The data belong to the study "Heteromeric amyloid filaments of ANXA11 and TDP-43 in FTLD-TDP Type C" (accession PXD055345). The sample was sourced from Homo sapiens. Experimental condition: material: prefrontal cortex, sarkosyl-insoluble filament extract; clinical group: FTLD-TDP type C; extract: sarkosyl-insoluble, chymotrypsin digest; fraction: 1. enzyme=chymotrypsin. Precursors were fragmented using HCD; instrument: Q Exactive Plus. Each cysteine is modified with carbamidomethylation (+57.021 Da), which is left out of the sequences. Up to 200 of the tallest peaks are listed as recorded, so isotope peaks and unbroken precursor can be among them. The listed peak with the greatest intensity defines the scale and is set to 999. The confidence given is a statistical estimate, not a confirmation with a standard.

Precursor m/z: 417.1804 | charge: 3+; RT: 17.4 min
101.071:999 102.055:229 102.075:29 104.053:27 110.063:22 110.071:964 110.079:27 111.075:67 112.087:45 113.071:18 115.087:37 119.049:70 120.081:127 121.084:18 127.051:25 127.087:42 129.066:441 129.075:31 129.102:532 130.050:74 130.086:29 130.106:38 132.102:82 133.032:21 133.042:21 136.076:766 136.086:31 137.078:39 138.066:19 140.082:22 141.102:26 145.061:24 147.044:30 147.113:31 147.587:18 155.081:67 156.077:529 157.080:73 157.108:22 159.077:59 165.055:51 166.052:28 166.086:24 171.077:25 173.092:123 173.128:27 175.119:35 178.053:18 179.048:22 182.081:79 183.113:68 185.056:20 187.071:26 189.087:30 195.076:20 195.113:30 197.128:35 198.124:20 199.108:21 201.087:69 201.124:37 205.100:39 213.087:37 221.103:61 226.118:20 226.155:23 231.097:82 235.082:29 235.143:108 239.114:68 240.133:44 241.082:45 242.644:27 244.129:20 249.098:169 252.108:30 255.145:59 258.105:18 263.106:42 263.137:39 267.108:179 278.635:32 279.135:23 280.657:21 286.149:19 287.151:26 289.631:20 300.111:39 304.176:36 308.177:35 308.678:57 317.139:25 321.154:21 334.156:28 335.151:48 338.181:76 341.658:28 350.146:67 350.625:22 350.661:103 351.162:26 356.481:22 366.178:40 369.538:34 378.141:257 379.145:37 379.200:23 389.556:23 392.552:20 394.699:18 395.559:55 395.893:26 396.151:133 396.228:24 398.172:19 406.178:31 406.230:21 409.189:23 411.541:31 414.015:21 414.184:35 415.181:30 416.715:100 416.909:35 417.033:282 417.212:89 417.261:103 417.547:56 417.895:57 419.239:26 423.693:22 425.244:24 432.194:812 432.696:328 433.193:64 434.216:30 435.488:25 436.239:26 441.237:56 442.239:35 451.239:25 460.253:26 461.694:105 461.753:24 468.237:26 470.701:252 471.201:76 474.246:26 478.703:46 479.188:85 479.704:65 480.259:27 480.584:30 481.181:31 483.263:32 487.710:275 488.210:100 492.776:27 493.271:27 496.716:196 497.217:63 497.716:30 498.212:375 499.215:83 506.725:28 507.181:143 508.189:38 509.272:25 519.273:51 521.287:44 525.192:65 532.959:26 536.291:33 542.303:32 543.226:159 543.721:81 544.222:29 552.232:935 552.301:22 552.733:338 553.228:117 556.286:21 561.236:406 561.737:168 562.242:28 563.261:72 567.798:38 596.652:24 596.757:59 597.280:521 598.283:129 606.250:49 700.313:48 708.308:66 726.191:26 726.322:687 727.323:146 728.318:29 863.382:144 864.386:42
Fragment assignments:
  182.081 y1
  338.181 y2
  498.212 y3
  597.280 y4
  726.322 y5
  863.382 y6
  432.194 y6++
  496.716 y7++
  561.236 y8++
  596.757 y9++
  398.172 y9+++
  129.066 b2
  258.105 b3
  321.154 y2-NH3
  481.181 y3-NH3
  708.308 y5-H2O
  487.710 y7-H2O++
  552.232 y8-H2O++
  101.071 a2
  173.092 AE-CO internal
  201.087 AE internal
  239.114 EH-CO internal
  249.098 EH-H2O internal
  267.108 EH internal
  317.139 CR internal
  366.178 HEV internal
  378.141 EEH-H2O internal
  396.151 EEH internal
  525.192 EEHE internal
  102.055 imm. E
  110.071 imm. H
  112.087 imm. R-NH3
  133.042 imm. C(cam)
  136.076 imm. Y
  102.075 a2 13C
  111.075 imm. H 13C
  137.078 imm. Y 13C
  379.145 EEH-H2O internal 13C
  432.696 y6++ 13C
  488.210 y7-H2O++ 13C
  497.217 y7++ 13C
  497.716 y7++ 13C2
  499.215 y3 13C
  552.733 y8-H2O++ 13C
  561.737 y8++ 13C
  562.242 y8++ 13C2
  598.283 y4 13C
  727.323 y5 13C
  864.386 y6 13C
Interpretation: GAEEHEVCRY
ID confidence: 0.99
Mods: only the fixed ones
Molecular formula: C51H76N16O19S
Theoretical neutral mass: 1248.5193 Da
Mass error: +0.0 ppm
Intensity explained: 59%
Bonds covered: 9 of 9
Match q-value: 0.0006
Taxon: Homo sapiens
Measured neutral mass: 1248.519 Da
Residues the ladder does not order: none